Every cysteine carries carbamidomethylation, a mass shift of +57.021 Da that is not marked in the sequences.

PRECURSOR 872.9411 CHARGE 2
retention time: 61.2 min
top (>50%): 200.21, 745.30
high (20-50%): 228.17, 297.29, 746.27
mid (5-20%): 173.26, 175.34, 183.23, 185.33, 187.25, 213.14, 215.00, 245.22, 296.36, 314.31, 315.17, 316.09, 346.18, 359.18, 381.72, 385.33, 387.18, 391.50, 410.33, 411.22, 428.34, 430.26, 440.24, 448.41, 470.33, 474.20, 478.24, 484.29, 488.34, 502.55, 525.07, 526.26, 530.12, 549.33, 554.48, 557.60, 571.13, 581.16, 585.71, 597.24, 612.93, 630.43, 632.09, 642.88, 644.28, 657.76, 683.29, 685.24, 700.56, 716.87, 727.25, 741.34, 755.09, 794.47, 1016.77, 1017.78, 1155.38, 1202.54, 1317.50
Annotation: 175.34 -> y1 +R, 478.24 -> y4 +STD, 549.33 -> y5 +A, 745.30 -> y7 +PV, 1016.77 -> y10 +DGV, 1202.54 -> y12 +SV, 1317.50 -> y13 +D, 228.17 -> b2 +NI, 315.17 -> b3 +S, 428.34 -> b4 +L, 297.29 -> b3-H2O, 410.33 -> b4-H2O, 200.21 -> a2, 746.27 -> y7 iso1, 1017.78 -> y10 iso1
Peptide candidates:
#1 NISLDSVDGVPVASTDR, 0.99
PTMs: none
Molecular formula: C72H121N21O29
Calculated mass: 1743.8639 Da
Intensity explained: 47%
Bonds covered: 9 of 16
Protein match: Ciliary neurotrophic factor (Cntf, P51642)
Observed mass: 1743.868 Da
Order not fixed by the main ion series: N1-I2, S6-V7, D8-V10, P11-V12, S14-D16

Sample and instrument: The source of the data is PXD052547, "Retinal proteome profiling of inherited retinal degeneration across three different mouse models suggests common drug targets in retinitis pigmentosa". Source organism: Mus musculus. The sample: material: retina; genotype: RhoP23H/WT heterozygous; health: retinitis pigmentosa model (autosomal dominant). Protein cleavage by trypsin. Run on Orbitrap Fusion Lumos, fragmented with HCD. Fragment tolerance: 0.5 m/z.